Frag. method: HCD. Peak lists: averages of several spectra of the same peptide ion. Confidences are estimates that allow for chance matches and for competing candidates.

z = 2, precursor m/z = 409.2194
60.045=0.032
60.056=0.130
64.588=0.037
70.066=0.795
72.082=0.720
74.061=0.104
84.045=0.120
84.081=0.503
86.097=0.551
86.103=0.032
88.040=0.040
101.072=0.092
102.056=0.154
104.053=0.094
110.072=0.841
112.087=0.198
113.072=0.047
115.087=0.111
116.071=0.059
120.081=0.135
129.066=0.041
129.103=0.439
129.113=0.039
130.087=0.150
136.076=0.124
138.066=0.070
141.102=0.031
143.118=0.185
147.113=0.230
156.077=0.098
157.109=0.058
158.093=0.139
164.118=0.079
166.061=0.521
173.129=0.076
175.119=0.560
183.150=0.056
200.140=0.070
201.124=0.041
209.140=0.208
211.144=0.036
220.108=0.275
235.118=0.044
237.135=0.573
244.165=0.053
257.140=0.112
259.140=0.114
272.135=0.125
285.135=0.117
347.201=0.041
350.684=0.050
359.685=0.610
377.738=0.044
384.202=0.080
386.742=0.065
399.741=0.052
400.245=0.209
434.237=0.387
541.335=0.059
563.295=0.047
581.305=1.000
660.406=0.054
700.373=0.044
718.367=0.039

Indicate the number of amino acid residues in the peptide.
7 residues in total.

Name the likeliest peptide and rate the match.
1) VHFSATR 99%

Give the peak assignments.
y5 581.305
immonium H 110.072
immonium V 72.082
y6++ 359.685
b2 237.135
y1 175.119
y4 434.237
a2 209.140
immonium R-NH3 112.087
y1-NH3 158.093
immonium F 120.081
int HF 285.135
y2-NH3 259.140
int HF-CO 257.140
immonium T 74.061
b3 384.202
y1-H2O 157.109
y6-H2O++ 350.684
y5-H2O 563.295
y3 347.201
immonium R 129.113
y6 718.367
immonium S 60.045

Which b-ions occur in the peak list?
b2 and b3.

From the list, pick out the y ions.
y1, y3, y4, y5 and y6.

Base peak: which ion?
m/z 581.305, ion y5, the last 5 residues (FSATR), charge 1+.